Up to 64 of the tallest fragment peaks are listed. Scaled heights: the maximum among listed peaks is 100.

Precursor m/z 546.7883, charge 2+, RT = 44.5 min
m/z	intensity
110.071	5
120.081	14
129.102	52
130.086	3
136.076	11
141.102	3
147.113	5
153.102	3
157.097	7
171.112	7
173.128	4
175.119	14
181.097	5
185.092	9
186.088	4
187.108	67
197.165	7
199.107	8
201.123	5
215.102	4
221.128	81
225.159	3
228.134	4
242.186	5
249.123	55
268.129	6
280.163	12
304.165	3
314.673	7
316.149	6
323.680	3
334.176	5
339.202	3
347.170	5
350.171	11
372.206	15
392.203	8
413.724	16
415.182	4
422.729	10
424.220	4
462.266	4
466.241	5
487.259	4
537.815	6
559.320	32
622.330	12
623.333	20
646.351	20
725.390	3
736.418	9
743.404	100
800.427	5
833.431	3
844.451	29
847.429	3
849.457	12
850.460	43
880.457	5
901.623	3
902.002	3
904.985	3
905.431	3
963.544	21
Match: TFTPSPSLSR (very strong)
Molecular formula: C48H77N13O16 | Calculated mass: 1091.5611 Da | Precursor error: +0.8 ppm | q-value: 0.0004 | From protein: Adaptor protein Enigma and related PDZ-LIM proteins (A0A0F7SKN1) | Protein positions: 388-397 | Protein's organism: Phaffia rhodozyma | Precursor neutral mass: 1091.562 Da
Peak annotations: 175.119 y1, 462.266 y4, 559.320 y5, 280.163 y5++, 646.351 y6, 323.680 y6++, 743.404 y7, 372.206 y7++, 844.451 y8, 422.729 y8++, 249.123 b2, 350.171 b3, 314.673 y6-H2O++, 725.390 y7-H2O, 413.724 y8-H2O++, 487.259 y9-H2O++, 221.128 a2, 157.097 int. PS-CO, 171.112 int. TP-CO, 173.128 int. SL-CO, 181.097 int. TP-H2O, 185.092 int. PS, 199.107 int. TP, 201.123 int. SL, 120.081 imm(F)

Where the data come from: Source organism: Phaffia rhodozyma. The study asks how the E3 ubiquitin ligase PTR1 regulates carotenoid, sterol and lipid metabolism in the astaxanthin-producing yeast Xanthophyllomyces dendrorhous. Ubiquitinated peptides from wild-type strain CBS 6938 cells were compared with those from a PTR1-disrupted mutant. Experimental condition: strain: CBS 6938; material: cells; time: 12 h culture; extract: K-ε-GG ubiquitin remnant peptide enrichment. Proteolytic enzyme: trypsin. Instrument = Q Exactive HF-X; fragmentation = HCD.